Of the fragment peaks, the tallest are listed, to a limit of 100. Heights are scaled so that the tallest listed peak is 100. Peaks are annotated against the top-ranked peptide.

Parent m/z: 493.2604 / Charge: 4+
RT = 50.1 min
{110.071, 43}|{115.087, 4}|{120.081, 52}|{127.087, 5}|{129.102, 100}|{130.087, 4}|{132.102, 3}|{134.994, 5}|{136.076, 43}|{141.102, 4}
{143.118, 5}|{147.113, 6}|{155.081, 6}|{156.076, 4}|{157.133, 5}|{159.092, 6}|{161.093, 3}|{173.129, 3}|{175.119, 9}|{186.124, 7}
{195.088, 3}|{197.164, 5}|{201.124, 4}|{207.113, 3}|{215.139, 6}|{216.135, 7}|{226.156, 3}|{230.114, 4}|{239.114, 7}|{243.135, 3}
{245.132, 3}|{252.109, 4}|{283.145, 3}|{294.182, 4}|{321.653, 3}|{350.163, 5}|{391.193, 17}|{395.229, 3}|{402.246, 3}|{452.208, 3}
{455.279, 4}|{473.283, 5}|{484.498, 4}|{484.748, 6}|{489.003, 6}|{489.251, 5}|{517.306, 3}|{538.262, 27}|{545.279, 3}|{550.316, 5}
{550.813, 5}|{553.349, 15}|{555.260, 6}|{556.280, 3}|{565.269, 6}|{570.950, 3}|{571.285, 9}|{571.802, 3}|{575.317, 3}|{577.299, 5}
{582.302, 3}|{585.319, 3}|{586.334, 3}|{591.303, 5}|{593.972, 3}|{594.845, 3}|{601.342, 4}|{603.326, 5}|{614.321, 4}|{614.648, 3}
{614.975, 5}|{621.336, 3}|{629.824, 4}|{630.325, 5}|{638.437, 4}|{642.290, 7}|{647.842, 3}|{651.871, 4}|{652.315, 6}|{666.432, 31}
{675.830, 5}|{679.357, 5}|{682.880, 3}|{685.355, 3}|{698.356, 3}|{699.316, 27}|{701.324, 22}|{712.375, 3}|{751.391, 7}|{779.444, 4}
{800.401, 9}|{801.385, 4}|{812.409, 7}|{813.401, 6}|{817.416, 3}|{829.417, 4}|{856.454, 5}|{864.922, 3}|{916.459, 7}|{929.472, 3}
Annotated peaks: y1 (175.119), y3 (391.193), y4 (538.262), y5 (701.324), y6 (829.417), y7 (916.459), y10++ (629.824), y11++ (698.356), y13++ (800.401), y14++ (864.922), y15+++ (614.648), b5 (575.317), b6 (712.375), precursor-NH3++++ (489.003), imm H (110.071), imm F (120.081), imm Y (136.076), precursor-NH3++++ isotope (489.251), y10++ isotope (630.325)
Best candidate: KLEGFHTQISKYFSER
How sure: 0.99
Mods: none; Chemical formula: C90H136N24O26; Calculated mass: 1969.0058 Da; Precursor error: +3.4 ppm; Intensity explained: 35%; From protein: Proteasome activator complex subunit 1 (PSME1, Q06323); Location: 166-181; Observed mass: 1969.012 Da

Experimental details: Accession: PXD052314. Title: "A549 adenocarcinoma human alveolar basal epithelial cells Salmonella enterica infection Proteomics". Organisms in this study: Escherichia coli and Homo sapiens. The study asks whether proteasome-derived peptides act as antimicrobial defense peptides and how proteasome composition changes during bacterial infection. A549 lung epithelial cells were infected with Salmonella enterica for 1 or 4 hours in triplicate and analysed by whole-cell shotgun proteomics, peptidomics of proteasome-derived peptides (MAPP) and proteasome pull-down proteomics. Sample conditions: strain: A549; material: cells. These are peptides measured without any protease digest. Precursors were fragmented using HCD; instrument: Orbitrap Exploris 480.